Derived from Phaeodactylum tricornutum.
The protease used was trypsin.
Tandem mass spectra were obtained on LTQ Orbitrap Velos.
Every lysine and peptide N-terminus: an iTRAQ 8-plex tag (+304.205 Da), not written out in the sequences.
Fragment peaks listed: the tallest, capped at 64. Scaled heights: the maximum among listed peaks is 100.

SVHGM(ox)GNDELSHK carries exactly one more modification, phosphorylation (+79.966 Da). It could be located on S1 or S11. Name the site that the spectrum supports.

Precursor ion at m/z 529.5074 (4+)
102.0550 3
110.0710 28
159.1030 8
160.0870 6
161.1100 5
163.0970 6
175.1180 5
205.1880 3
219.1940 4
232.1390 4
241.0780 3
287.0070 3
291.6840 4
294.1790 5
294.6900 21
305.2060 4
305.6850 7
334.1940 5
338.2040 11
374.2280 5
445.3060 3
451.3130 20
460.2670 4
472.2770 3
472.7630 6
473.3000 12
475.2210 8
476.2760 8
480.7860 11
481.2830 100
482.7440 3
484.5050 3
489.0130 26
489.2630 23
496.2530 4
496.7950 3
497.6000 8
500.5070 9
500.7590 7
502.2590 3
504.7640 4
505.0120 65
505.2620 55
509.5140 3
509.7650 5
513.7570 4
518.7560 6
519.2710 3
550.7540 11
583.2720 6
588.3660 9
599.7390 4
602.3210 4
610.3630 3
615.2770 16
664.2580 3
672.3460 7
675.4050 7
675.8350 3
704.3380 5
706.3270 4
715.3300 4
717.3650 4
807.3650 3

Site assignment: S1 (S(ph)VHGM(ox)GNDELSHK). A modification at S1 accounts for y3^2+ at 338.2040, y3 at 675.4050 and y10^2+ at 704.3380, whereas one at S11 does not.

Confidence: 99%
Peak annotations:
102.0550: E immonium
110.0710: H immonium
294.6900: y2^2+
305.6850: b3-H3PO4^2+
334.1940: b4-H3PO4^2+
338.2040: y3^2+
451.3130: y1
473.3000: b2-H3PO4
505.0120: prec-H3PO4^4+
505.2620: prec-H3PO4^4+ 13C
550.7540: b8-H3PO4^2+
588.3660: y2
599.7390: b8^2+
602.3210: y8^2+
610.3630: b3-H3PO4
615.2770: b9-H3PO4^2+
664.2580: b9^2+
675.4050: y3
675.8350: y9^2+
704.3380: y10^2+
715.3300: b11-H3PO4^2+